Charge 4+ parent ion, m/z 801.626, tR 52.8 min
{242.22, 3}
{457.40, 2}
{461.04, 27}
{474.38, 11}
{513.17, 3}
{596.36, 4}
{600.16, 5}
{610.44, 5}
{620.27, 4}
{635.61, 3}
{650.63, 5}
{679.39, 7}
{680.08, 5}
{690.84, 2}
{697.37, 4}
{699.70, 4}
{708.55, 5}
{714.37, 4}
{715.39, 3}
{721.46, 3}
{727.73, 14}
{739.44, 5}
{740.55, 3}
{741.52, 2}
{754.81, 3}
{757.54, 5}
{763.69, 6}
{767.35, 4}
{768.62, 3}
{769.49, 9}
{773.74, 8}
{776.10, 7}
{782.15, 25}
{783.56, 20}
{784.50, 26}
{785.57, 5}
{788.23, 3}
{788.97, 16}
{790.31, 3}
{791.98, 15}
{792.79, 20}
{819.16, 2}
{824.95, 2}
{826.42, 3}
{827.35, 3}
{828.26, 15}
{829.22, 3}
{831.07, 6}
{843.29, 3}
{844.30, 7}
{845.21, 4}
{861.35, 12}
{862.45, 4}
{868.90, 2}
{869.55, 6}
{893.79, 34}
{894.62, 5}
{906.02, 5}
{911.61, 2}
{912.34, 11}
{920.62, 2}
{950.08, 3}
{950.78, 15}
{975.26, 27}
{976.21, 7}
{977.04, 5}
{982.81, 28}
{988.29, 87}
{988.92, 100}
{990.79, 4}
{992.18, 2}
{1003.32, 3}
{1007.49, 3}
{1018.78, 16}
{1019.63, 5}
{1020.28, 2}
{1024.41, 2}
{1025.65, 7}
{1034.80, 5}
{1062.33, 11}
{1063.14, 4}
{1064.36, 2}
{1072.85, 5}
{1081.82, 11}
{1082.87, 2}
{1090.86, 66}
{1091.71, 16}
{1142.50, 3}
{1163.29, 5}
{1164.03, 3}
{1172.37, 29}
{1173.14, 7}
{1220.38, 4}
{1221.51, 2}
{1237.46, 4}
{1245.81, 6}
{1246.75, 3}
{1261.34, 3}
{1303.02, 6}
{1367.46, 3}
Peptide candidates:
  LQNDENFYGSSYMEQQAYDKPVHLAQK (prob. 0.99)
Calculated monoisotopic mass: 3202.4666 Da
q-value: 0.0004
Residues whose order the peaks leave open: L1-Q2, N3-N6, Q15-D19, P21-K27
Labelled peaks: 792.79 = y7; 920.62 = y8; 461.04 = y8 2+; 763.69 = y13 2+; 828.26 = y14 2+; 893.79 = y15 2+; 975.26 = y16 2+; 1018.78 = y17 2+; 1062.33 = y18 2+; 1090.86 = y19 2+; 727.73 = y19 3+; 1172.37 = y20 2+; 782.15 = y20 3+; 1245.81 = y21 2+; 988.29 = y25 3+; 242.22 = b2; 714.37 = b6; 861.35 = b7; 1024.41 = b8; 1081.82 = y19-H2O 2+ or b9; 862.45 = b7 isotope

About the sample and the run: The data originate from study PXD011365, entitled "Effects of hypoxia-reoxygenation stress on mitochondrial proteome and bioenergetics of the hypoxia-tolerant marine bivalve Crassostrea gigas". Sampled organism(s): Magallana gigas. Recorded for this sample: material: gill mitochondria. Enzymatic digestion was performed using trypsin. Dissociation method: CID. The fragment scans are low resolution (about ±0.5 m/z).